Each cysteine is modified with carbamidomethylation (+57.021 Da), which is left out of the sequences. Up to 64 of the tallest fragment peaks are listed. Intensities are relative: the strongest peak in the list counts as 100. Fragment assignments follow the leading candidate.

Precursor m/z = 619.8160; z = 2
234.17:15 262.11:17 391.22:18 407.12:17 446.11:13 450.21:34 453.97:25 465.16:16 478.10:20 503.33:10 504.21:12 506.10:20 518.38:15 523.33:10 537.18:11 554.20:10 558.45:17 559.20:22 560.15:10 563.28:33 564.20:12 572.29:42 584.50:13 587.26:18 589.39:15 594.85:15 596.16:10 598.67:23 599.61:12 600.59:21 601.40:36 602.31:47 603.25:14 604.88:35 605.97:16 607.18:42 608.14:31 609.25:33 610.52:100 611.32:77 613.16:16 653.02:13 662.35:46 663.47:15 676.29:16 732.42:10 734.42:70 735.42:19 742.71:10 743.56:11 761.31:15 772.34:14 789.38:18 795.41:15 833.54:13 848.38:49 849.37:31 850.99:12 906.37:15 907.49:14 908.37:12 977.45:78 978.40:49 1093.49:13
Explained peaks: 234.17 [y2], 262.11 [b2], 391.22 [b3], 450.21 [y4], 478.10 [b4], 559.20 [b5-H2O], 560.15 [b5-H2O iso1], 563.28 [y5], 564.20 [y5 iso1], 610.52 [p-H2O++], 662.35 [y6], 663.47 [y6 iso1], 676.29 [b6], 761.31 [y7 or a7], 772.34 [b7-NH3], 789.38 [b7], 848.38 [y8], 849.37 [y8 iso1], 977.45 [y9], 978.40 [y9 iso1]
Peptide: NFESVVLDTSK
Probability: 99%
PTMs: none
Calculated mass: 1237.6190 Da
Mass error: -1.3 ppm
Explained intensity: 40%
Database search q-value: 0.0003
Source protein: protein disulfide-isomerase (KP509_27G067600, A0A8T2RJQ5)
Residues: 416-426
Protein's organism: Ceratopteris richardii
Measured neutral mass: 1237.617 Da

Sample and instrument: Source species: Ceratopteris richardii. Experimental condition: run type: fraction series; material: frond extract; extract: native extract, size exclusion chromatography. The digest was prepared with trypsin. Which instrument? Orbitrap Fusion. Fragments were measured at unit resolution, so match them within 0.5 m/z.